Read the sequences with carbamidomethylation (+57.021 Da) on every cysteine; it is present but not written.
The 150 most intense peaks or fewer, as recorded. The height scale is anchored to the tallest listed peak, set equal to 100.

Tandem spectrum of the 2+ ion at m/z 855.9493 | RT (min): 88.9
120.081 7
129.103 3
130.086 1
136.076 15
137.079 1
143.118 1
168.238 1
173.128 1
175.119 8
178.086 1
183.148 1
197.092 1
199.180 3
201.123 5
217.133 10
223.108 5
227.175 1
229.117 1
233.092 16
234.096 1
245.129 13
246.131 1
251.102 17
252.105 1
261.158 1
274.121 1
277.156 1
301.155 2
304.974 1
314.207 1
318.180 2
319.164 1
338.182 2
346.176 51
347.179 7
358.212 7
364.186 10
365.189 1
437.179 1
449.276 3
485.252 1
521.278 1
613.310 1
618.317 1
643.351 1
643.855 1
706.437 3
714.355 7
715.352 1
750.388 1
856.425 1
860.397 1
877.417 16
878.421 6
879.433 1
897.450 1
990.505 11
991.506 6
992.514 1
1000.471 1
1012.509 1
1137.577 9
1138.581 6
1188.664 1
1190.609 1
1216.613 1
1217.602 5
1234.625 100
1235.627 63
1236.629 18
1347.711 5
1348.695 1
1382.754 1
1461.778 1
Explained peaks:
| m/z | ion |
|---|---|
| 175.12 | y1+ |
| 338.18 | y2+ |
| 485.25 | y3+ |
| 613.31 | y4+ |
| 714.36 | y5+ |
| 877.42 | y6+ |
| 990.51 | y7+ |
| 1137.58 | y8+ |
| 1234.63 | y9+ |
| 1347.71 | y10+ |
| 251.10 | b2+ |
| 364.19 | b3+ |
| 860.40 | y6-NH3+ |
| 1216.61 | y9-H2O+ |
| 1217.60 | y9-NH3+ |
| 233.09 | b2-H2O+ |
| 346.18 | b3-H2O+ |
| 223.11 | a2+ |
| 173.13 | int. SL-CO |
| 199.18 | int. LL-CO |
| 201.12 | int. SL |
| 217.13 | int. PF-CO |
| 227.18 | int. LL |
| 245.13 | int. PF |
| 261.16 | int. FL |
| 277.16 | int. LY |
| 314.21 | int. SLL |
| 358.21 | int. LPF |
| 521.28 | int. PFLY |
| 120.08 | imm F |
| 136.08 | imm Y |
| 137.08 | imm Y M+1 |
| 234.10 | b2-H2O+ M+1 |
| 246.13 | int. PF M+1 |
| 252.11 | b2+ M+1 |
| 347.18 | b3-H2O+ M+1 |
| 365.19 | b3+ M+1 |
| 715.35 | y5+ M+1 |
| 878.42 | y6+ M+1 |
| 991.51 | y7+ M+1 |
| 992.51 | y7+ M+2 |
| 1138.58 | y8+ M+1 |
| 1235.63 | y9+ M+1 |
| 1236.63 | y9+ M+2 |
Best hit: YSLLPFLYTQFYR
ID confidence: 99%
Formula: C86H119N17O20 | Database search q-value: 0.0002 | Protein match: Maltase (DPMN_083432, A0A9D3Y8W0) | Taxon: Dreissena polymorpha

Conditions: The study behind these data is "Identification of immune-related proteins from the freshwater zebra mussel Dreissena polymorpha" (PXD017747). Derived from Dreissena polymorpha. Digestion protease: trypsin. The measurements were made on Q Exactive HF.